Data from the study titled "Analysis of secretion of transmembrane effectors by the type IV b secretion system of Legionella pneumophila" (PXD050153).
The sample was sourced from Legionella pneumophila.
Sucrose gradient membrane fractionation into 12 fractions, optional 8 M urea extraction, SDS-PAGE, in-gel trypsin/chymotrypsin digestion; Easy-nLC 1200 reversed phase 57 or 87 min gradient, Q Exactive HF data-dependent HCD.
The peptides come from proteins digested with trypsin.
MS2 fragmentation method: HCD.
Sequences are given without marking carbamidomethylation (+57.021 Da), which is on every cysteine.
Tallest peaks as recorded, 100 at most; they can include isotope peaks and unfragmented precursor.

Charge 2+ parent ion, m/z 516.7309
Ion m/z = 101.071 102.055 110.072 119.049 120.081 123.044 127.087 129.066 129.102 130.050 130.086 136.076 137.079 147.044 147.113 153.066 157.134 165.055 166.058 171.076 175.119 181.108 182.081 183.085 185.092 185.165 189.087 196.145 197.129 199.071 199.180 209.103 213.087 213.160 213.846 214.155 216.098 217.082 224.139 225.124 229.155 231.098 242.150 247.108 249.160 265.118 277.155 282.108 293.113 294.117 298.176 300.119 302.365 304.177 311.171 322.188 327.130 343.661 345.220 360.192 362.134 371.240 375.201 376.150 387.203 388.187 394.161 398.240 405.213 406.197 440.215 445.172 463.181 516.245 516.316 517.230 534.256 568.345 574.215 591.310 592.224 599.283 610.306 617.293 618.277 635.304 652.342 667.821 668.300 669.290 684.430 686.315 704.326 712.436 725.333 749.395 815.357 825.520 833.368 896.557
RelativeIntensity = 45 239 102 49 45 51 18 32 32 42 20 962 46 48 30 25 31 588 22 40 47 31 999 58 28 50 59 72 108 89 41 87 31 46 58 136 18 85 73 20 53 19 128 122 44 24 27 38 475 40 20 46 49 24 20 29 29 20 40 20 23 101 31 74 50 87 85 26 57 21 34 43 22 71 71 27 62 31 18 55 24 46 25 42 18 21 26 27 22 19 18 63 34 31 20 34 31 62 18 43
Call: QIYETSEY (prob. 98%)
Modifications: none
Elemental formula: C46H65N9O18
Monoisotopic mass: 1031.4448 Da
Cleavages seen: 5 of 7
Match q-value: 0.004
Measured neutral mass: 1031.447 Da
Cleavage: one end was not made by the enzyme
Marked peaks: 101.071 -> a1; 102.055 -> Imm-E; 136.076 -> Imm-Y; 137.079 -> Imm-Y iso1; 171.076 -> int(TS-H2O); 182.081 -> y1; 183.085 -> y1 iso1; 189.087 -> int(TS); 199.071 -> int(SE-H2O); 213.087 -> int(ET-H2O); 214.155 -> a2; 217.082 -> int(SE); 224.139 -> b2-H2O; 225.124 -> b2-NH3; 231.098 -> int(ET); 242.150 -> b2; 249.160 -> int(IY-CO); 277.155 -> int(IY); 293.113 -> y2-H2O; 294.117 -> y2-H2O iso1; 376.150 -> int(YET-H2O); 387.203 -> b3-H2O; 388.187 -> b3-NH3; 394.161 -> int(YET); 405.213 -> b3; 406.197 -> int(IYE); 534.256 -> b4; 617.293 -> b5-H2O; 618.277 -> b5-NH3; 635.304 -> b5; 704.326 -> b6-H2O; 833.368 -> b7-H2O